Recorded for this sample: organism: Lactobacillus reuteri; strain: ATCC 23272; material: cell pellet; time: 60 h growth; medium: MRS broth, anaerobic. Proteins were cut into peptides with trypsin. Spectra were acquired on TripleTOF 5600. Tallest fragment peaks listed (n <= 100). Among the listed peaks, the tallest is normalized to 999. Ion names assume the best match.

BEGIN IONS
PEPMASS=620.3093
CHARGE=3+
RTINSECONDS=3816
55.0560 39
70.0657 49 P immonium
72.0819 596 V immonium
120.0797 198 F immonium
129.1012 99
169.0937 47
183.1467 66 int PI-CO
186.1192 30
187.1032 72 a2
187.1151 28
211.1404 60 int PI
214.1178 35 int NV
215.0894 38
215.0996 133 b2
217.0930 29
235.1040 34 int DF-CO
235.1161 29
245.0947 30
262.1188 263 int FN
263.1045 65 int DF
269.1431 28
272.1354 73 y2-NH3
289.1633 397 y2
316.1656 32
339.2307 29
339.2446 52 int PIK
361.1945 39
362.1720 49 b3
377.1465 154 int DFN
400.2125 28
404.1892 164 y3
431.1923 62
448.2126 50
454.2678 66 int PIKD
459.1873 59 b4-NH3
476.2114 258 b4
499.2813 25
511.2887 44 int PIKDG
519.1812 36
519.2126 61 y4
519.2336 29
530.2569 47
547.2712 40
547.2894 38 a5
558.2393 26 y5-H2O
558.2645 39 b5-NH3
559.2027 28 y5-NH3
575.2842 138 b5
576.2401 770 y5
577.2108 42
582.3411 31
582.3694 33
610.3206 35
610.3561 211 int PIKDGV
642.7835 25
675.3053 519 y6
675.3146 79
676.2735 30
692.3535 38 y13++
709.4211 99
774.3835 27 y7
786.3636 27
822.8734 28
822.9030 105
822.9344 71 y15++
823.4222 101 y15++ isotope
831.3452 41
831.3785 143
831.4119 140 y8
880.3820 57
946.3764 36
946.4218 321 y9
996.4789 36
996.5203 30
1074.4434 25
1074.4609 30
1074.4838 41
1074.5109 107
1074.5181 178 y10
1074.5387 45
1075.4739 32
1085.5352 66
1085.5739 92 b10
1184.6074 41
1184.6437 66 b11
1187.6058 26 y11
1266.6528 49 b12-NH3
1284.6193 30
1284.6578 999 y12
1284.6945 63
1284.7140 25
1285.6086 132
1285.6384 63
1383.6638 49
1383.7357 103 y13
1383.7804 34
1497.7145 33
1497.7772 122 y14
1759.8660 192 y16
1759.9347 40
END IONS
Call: VDFNVPIKDGVVGDDNR
P(correct): 0.99
Mods: none
Calculated monoisotopic mass: 1857.9221 Da
Precursor error: -8.6 ppm
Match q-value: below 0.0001
Taxon: Limosilactobacillus reuteri
Order taken from the database: N16-R17